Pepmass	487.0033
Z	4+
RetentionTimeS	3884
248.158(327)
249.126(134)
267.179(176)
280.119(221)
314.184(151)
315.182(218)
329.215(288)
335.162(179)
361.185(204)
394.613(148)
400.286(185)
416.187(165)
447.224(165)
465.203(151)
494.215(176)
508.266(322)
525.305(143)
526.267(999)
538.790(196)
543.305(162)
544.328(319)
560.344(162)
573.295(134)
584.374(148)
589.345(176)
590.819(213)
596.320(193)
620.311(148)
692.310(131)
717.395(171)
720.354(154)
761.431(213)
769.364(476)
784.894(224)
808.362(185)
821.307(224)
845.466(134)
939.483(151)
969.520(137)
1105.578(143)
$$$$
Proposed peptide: KVTVDKFEASAGWFMTK, probability 0.90
Modified residues: none
Chemical formula: C90H137N21O25S
Calculated monoisotopic mass: 1943.9815 Da
Intensity explained: 30%
Bonds covered: 6 of 16
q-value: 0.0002
Assignments: 248.158 = y2, 526.267 = y4, 769.364 = y6, 329.215 = b3, 543.305 = b5, 1105.578 = b10, 361.185 = y3-H2O

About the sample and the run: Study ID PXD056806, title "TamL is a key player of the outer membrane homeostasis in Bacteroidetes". Sampled organism(s): Flavobacterium johnsoniae. Recorded for this sample: medium: CYE medium. Proteins were subjected to digestion with trypsin. Tandem mass spectra were obtained on timsTOF Pro.